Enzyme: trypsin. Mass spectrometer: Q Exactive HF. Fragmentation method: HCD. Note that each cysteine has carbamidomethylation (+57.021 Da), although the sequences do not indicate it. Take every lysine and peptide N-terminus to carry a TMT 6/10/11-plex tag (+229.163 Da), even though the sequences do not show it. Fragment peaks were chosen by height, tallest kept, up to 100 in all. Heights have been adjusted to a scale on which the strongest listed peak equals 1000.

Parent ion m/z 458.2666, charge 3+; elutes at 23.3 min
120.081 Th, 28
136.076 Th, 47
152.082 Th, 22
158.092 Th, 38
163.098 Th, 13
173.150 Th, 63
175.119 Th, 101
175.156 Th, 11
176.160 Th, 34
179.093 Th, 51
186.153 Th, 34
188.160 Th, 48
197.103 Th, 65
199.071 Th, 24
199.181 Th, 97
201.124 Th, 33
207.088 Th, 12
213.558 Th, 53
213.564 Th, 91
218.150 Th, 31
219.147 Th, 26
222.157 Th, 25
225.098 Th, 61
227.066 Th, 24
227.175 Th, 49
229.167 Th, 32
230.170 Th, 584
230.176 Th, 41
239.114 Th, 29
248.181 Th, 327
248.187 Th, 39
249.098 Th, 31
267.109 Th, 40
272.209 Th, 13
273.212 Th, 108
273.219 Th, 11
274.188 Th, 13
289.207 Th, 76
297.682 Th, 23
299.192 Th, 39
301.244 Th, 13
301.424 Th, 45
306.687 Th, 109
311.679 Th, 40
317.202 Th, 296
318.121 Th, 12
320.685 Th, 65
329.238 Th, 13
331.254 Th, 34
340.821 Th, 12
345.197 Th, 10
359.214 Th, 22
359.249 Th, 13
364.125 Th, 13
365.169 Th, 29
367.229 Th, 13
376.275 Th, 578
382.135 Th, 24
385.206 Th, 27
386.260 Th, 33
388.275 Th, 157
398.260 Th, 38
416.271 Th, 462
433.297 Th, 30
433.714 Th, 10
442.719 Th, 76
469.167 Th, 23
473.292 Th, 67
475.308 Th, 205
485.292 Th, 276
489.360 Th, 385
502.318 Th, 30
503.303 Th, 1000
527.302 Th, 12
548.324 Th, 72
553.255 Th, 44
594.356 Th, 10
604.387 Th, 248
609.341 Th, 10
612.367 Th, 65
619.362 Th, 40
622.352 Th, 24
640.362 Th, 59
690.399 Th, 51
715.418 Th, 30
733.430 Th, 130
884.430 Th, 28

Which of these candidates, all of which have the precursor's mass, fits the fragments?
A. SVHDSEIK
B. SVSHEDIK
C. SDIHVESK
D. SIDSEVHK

SVSHEDIK, choice B. Matched b and y fragment ions: 6 for A, 12 for B, 2 for C and 2 for D.

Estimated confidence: secure
Peaks accounted for: y1 = 376.275 | y2 = 489.360 | y3 = 604.387 | y4 = 733.430 | b1 = 317.202 | b2 = 416.271 | b3 = 503.303 | b4 = 640.362 | b4^2 = 320.685 | b5^2 = 385.206 | b6 = 884.430 | b6^2 = 442.719 | y1-NH3 = 359.249 | y4-H2O = 715.418 | b2-H2O = 398.260 | b3-H2O = 485.292 | b4-H2O = 622.352 | b4-H2O^2 = 311.679 | b6-H2O^2 = 433.714 | a1 = 289.207 | a2 = 388.275 | a3 = 475.308 | a4 = 612.367 | SH-CO internal = 197.103 | SH-H2O internal = 207.088 | SH internal = 225.098 | HE-CO internal = 239.114 | HE-H2O internal = 249.098 | HE internal = 267.109 | HED-H2O internal = 364.125 | HED internal = 382.135 | SHED internal = 469.167 | whole tag = 230.170